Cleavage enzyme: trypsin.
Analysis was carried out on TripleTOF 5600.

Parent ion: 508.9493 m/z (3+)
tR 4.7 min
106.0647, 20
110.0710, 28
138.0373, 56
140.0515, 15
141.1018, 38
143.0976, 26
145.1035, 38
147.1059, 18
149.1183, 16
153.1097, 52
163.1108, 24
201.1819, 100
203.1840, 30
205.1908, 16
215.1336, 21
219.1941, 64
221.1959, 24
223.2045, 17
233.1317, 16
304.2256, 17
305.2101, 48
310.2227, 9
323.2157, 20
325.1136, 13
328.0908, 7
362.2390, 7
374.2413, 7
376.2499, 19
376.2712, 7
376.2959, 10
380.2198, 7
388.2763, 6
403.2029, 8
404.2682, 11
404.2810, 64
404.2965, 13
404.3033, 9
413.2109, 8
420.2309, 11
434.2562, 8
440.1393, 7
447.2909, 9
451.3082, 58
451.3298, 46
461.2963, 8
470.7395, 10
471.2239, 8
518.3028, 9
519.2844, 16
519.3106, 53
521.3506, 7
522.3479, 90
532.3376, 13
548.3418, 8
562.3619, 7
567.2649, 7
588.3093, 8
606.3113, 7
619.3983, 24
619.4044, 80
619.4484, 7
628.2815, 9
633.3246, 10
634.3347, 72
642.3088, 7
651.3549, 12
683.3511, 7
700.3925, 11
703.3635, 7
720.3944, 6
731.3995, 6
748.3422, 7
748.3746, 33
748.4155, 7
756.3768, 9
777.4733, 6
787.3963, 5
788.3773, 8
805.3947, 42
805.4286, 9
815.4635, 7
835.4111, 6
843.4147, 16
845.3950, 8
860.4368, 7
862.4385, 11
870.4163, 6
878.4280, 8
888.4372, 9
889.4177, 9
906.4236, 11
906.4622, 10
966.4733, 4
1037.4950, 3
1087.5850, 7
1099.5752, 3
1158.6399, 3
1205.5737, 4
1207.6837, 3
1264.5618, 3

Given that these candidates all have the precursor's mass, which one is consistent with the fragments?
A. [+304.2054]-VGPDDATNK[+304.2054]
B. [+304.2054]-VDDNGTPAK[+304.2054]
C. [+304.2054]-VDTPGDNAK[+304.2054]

The answer is B. Counting the matched b and y ions gives 2 for A, 9 for B and 3 for C.

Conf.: very strong
Assignments: {"522.3479": "y(2)+ +AK[+304.2054]", "619.4044": "y(3)+ +P", "777.4733": "y(5)+ +GT", "404.2810": "b(1)+ +[+304.2054]-V", "519.3106": "b(2)+ +D", "634.3347": "b(3)+ +D", "748.3746": "b(4)+ +N", "805.3947": "b(5)+ +G", "906.4622": "b(6)+ +T", "787.3963": "b(5)-H2O+", "788.3773": "b(5)-NH3+", "888.4372": "b(6)-H2O+", "889.4177": "b(6)-NH3+", "305.2101": "intact tag"}